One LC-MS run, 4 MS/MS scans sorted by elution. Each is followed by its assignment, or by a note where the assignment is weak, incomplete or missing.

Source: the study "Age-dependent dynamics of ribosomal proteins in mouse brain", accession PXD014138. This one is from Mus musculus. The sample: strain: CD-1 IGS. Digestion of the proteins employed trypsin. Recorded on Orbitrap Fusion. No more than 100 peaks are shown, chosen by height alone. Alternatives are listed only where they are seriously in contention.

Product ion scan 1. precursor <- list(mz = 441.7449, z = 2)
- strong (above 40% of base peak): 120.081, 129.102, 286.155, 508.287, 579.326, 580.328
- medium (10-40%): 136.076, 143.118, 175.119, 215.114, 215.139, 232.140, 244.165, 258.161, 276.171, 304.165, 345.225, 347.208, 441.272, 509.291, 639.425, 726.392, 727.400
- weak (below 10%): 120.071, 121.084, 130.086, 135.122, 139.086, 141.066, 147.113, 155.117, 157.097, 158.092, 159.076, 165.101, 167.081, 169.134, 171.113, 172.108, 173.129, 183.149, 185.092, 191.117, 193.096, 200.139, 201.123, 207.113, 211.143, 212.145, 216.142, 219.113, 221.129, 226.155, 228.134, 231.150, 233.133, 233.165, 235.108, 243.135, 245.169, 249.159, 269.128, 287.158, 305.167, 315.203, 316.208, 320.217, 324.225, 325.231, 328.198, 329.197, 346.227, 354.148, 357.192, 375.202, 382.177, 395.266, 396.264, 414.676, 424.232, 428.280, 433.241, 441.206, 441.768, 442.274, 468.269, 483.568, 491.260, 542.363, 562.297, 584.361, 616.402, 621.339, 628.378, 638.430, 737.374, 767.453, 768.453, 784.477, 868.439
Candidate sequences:
  [+27.9949]-KFAYLGR - probable, 90%
Annotated peaks:
120.08,imm F
121.08,imm F isotope
129.10,a1
136.08,imm Y
143.12,int LG-CO
157.10,b1
158.09,y1-NH3
171.11,int LG
175.12,y1
191.12,int FA-CO
207.11,int AY-CO
215.11,y2-NH3
219.11,int FA
232.14,y2
235.11,int AY
276.17,a2
286.16,b2-H2O
287.16,b2-H2O isotope
304.17,b2
305.17,b2 isotope
328.20,y3-NH3
345.23,y3
346.23,y3 isotope
347.21,a3
357.19,b3-H2O
375.20,b3
382.18,int FAY
491.26,y4-NH3
508.29,y4
509.29,y4 isotope
562.30,y5-NH3
579.33,y5
580.33,y5 isotope
726.39,y6
727.40,y6 isotope

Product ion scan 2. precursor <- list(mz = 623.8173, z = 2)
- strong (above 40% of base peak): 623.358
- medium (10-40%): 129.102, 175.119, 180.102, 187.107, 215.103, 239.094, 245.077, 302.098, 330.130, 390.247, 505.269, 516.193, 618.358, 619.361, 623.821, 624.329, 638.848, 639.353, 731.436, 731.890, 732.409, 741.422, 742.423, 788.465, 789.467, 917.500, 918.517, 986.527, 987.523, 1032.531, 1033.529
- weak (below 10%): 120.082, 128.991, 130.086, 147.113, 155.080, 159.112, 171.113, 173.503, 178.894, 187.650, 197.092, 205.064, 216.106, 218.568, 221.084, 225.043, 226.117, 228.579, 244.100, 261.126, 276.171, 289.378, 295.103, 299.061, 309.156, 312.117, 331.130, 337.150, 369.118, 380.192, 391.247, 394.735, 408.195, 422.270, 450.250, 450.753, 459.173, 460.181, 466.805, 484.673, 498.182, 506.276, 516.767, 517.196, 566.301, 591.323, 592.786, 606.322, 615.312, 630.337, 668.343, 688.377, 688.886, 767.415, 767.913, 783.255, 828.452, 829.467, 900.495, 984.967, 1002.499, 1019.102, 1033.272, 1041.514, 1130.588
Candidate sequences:
  [+27.9949]-SVDEGLLDSKR - likely, 80%
  S[+27.9949]VDEGLLDSKR - unlikely, 10%
Annotated peaks for the first candidate:
175.12,y1
187.11,a2
197.09,b2-H2O
215.10,b2
216.11,b2 isotope
302.10,int DEG
312.12,b3-H2O
330.13,b3
331.13,b3 isotope
390.25,y3
391.25,y3 isotope
394.74,y7^2+
450.25,y8-H2O^2+
450.75,y8-H2O^2+ isotope
459.17,b4
460.18,b4 isotope
498.18,b5-H2O
505.27,y4
506.28,y4 isotope
516.19,b5
516.77,y9^2+
517.20,b5 isotope
566.30,y10^2+
615.31,parent-NH3^2+
618.36,y5
619.36,y5 isotope
623.82,parent^2+
731.44,y6
788.47,y7
789.47,y7 isotope
917.50,y8
1032.53,y9

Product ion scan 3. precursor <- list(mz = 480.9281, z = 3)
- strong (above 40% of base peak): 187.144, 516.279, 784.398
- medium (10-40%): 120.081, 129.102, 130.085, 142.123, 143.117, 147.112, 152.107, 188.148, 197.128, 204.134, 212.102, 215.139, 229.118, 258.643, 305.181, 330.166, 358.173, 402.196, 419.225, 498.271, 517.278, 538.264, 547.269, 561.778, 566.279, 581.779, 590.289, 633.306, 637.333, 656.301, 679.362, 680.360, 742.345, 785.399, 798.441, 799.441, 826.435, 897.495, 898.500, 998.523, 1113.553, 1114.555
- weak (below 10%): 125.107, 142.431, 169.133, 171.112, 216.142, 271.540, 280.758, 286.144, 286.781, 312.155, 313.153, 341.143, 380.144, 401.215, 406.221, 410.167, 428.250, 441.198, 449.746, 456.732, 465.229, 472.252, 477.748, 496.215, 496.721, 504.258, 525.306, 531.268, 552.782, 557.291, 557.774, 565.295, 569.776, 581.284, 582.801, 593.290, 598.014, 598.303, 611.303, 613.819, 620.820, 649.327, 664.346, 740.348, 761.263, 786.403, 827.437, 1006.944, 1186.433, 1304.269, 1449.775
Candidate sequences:
  LTLDTIFVPNTGK plus a sodium ion in place of a proton (+21.982 Da), site not determined - probable, 90%
Annotated peaks:
120.08,imm F
129.10,y1-H2O
130.09,y1-NH3
147.11,y1
187.14,a2
188.15,a2 isotope
197.13,b2-H2O
204.13,y2
212.10,int PN
215.14,b2
216.14,b2 isotope
258.64,y5^2+
305.18,y3
401.22,y4-H2O
402.20,y4-NH3
419.23,y4
465.23,b4
498.27,y5-H2O
516.28,y5
517.28,y5 isotope
566.28,b5
613.82,y11^2+
664.35,y12^2+
679.36,b6
680.36,b6 isotope
798.44,a7
799.44,a7 isotope
826.44,b7
827.44,b7 isotope
1113.55,y10
1114.56,y10 isotope

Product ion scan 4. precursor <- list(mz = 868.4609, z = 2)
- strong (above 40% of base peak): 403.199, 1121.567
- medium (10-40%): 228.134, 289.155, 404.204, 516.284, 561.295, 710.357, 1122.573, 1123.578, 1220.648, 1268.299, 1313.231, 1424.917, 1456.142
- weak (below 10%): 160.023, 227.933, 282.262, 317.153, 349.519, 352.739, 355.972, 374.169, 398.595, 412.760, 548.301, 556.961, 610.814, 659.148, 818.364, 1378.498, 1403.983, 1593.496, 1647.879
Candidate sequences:
  [+27.9949]-FINLVPSNLPHEATR - unlikely, 35%
Annotated peaks:
228.13,int IN
289.16,b2
403.20,b3
404.20,b3 isotope
516.28,b4
561.30,y10^2+
610.81,y11^2+
710.36,y6
1121.57,y10
1122.57,y10 isotope
1123.58,y10 2nd isotope
1220.65,y11